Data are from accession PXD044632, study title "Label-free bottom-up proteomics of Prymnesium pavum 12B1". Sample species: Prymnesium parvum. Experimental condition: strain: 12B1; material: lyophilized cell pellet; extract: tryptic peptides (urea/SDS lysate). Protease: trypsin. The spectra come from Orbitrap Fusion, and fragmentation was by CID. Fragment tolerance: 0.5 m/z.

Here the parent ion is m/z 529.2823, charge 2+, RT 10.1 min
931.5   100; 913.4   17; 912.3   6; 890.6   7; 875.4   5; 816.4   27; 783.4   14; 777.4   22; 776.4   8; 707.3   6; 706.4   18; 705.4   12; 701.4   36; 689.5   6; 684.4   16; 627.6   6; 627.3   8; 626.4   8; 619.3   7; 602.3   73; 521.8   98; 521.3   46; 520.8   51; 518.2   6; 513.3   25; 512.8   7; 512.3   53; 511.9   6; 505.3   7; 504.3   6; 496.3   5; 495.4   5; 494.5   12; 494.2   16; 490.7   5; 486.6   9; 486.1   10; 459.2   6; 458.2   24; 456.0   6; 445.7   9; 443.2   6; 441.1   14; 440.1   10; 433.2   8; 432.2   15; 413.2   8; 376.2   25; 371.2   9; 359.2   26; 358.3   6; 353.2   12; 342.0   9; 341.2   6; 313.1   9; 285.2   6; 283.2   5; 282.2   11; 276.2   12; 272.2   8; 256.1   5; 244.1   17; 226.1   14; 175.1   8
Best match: APLASADREK
Certainty: very likely, 90%
Runners-up: none
Modifications: none
Matched intensity: 8%
Bond coverage: 5 of 9
Protein match: Piwi domain-containing protein (AB1Y20_020427, A0AB34JTE9)
Protein positions: 21-30
Observed mass: 1056.550 Da
Order not fixed by the main ion series: A1-L3, A6-D7, E9-K10
Fragment matches:
276.2: y2
282.2: b3
353.2: b4
432.2: y3
440.1: b5
626.4: b7
705.4: y6
776.4: y7